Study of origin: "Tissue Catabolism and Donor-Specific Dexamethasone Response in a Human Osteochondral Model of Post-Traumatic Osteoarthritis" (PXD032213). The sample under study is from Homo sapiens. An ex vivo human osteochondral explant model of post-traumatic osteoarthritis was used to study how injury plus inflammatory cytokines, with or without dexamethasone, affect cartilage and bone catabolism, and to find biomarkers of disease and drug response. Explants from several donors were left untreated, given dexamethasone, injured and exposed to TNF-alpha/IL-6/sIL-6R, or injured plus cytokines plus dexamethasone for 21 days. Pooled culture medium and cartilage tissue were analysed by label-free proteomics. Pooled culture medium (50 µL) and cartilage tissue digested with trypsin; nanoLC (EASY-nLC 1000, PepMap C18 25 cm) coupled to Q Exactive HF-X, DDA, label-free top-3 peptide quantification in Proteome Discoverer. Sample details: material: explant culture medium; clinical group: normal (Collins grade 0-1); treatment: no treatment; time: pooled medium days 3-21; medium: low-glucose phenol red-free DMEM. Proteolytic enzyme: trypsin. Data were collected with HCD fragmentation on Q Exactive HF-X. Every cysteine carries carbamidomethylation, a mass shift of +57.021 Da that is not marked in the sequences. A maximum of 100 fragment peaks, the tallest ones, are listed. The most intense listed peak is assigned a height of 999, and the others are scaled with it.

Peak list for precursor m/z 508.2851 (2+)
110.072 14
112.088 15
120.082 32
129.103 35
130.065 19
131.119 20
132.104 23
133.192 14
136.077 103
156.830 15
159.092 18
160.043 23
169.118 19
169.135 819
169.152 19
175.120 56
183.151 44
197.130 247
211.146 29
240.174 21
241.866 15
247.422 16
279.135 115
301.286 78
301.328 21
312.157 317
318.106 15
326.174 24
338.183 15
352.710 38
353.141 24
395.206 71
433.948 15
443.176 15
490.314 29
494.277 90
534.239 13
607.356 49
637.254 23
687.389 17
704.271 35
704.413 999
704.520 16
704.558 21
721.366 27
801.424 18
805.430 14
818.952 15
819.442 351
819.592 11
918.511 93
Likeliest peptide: PVDPIVGYR
Confidence in the match: 0.99
Calculated mass: 1014.5498 Da | Precursor error: +5.7 ppm | Cleavages seen: 8 of 8 | Source protein: Collagen alpha-1(XII) chain (COL12A1, Q99715) | Location: 48-56 | Organism: Homo sapiens | Precursor neutral mass: 1014.556 Da
Fragment annotation:
| m/z | ion |
|---|---|
| 112.088 | imm R-NH3 |
| 136.077 | imm Y |
| 169.135 | a2 |
| 175.120 | y1 |
| 183.151 | PI-CO internal |
| 197.130 | b2 |
| 211.146 | PI internal |
| 312.157 | b3 |
| 326.174 | DPI internal |
| 338.183 | y2 |
| 352.710 | y6^2 |
| 395.206 | y3 |
| 494.277 | y4 |
| 607.356 | y5 |
| 687.389 | y6-NH3 |
| 704.413 | y6 |
| 801.424 | y7-H2O |
| 819.442 | y7 |
| 918.511 | y8 |